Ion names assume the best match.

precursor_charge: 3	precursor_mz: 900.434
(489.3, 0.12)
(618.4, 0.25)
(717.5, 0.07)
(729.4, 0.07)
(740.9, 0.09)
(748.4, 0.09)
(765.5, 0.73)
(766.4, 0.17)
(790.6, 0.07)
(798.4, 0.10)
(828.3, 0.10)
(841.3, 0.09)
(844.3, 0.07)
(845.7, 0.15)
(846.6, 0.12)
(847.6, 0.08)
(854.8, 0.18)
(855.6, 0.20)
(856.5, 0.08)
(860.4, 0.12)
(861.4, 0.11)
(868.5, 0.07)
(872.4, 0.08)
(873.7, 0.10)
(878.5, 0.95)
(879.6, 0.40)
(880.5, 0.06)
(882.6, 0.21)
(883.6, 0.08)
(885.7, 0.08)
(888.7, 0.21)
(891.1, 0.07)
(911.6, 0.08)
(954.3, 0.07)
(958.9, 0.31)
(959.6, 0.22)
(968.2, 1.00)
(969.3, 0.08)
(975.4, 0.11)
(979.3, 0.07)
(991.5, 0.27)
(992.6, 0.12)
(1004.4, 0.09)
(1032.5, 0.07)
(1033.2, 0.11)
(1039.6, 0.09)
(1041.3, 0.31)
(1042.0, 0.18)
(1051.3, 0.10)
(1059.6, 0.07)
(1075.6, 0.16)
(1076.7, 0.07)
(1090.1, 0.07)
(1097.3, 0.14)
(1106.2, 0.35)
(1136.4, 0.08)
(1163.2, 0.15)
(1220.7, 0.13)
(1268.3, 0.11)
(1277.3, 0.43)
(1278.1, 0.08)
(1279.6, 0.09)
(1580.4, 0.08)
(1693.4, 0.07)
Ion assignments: 968.2 is b17(2+) | 878.5 is y7 | 765.5 is y6 | 1277.3 is b22(2+) | 879.6 is y7 M+1 | 1106.2 is b19(2+) | 1041.3 is b18(2+) or y17-H2O(2+) | 958.9 is b17-H2O(2+) | 991.5 is y8 | 618.4 is y5 | 854.8 is b15(2+) | 766.4 is y6 M+1 | 1075.6 is b10 | 1163.2 is b20(2+) | 1097.3 is b19-H2O(2+) | 1220.7 is b21(2+) or y21-H2O(2+) | 489.3 is y4 | 992.6 is y8 M+1 | 1268.3 is b22-H2O(2+) | 798.4 is b14(2+) | 740.9 is b13(2+) | 748.4 is y12(2+) or y6-NH3 | 911.6 is b16(2+) | 1032.5 is b18-H2O(2+) | 1076.7 is b10 M+1
Leading candidate: KISQSGEDMVEEM[+15.9949]DLIIFENDLK - 0.98
Mods: oxidation on M13 | Matched intensity: 63% | Cleavages seen: 10 of 22 | Measured neutral mass: 2698.280 Da | Residues the ladder does not order: K1-V10, E11-M13, D21-L22

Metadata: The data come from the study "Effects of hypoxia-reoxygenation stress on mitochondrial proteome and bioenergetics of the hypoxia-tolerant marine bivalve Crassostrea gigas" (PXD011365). Sample from Magallana gigas. Gill mitochondria isolated; total proteins separated by 1D PAGE and in-gel trypsin digested (LTQ Orbitrap Classic), or phosphoproteins enriched with Pro-Q Diamond, short 1D PAGE cleanup, in-gel digestion, StageTips; C18 nanoLC, data-dependent CID MS/MS on LTQ Orbitrap Velos. Experimental condition: material: gill mitochondria. Enzyme: trypsin. Ions fragmented via CID. Fragment m/z values are accurate only to about 0.5.